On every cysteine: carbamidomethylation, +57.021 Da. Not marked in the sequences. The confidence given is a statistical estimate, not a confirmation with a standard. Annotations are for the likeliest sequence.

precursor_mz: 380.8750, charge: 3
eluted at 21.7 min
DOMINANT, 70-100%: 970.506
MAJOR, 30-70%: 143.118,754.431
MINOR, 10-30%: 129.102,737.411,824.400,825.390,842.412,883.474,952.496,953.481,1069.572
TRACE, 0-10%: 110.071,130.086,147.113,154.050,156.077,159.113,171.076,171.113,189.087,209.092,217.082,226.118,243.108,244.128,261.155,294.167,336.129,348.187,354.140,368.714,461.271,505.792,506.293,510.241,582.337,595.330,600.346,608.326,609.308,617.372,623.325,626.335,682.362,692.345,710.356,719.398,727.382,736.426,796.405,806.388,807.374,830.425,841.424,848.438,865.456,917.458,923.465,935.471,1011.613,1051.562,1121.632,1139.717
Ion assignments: y(1) +K = 147.113, y(2) +N = 261.155, y(3) +S = 348.187, y(4) +L = 461.271, y(5) +R = 617.372, y(6) +H = 754.431, y(7) +E = 883.474, y(8) +S = 970.506, y(9) +V = 1069.572, b(2) +AV = 171.113, y(1)-H2O = 129.102, y(1)-NH3 = 130.086, y(2)-NH3 = 244.128, y(5)-NH3 = 600.346, y(6)-H2O = 736.426, y(6)-NH3 = 737.411, y(6)-H2O++ = 368.714, y(7)-H2O = 865.456, y(8)-H2O = 952.496, y(8)-NH3 = 953.481, y(9)-H2O = 1051.562, a(2) = 143.118, int(SE-CO) = 189.087, int(SE) = 217.082, int(HR) = 294.167, int(SEH-H2O) = 336.129, int(SEH) = 354.140, int(SEHR) = 510.241, immonium H = 110.071
Suggested sequence: AVSEHRLSNK (0.99)
Modified residues: none | Formula: C47H81N17O16 | Calculated mass: 1139.6047 Da | Precursor mass error: -1.4 ppm | Cleavages seen: 9 of 9 | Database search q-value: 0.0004 | Taxon: Homo sapiens | Measured neutral mass: 1139.603 Da

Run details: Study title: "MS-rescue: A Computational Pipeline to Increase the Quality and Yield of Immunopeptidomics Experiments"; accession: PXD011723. The biological source of the sample is Homo sapiens. Sample details: strain: Jurkat; material: cells; health: T-cell acute lymphoblastic leukemia; treatment: lysis with Triton X-100; dose: 0.113% (w/v); detergent concentration: high relative to critical micelle concentration; extract: HLA class I immunoprecipitation (W6/32); fraction: pooled odd fractions. The peptides were not produced by a protease digestion step. The mass spectrometer used for acquisition was Orbitrap Fusion Lumos.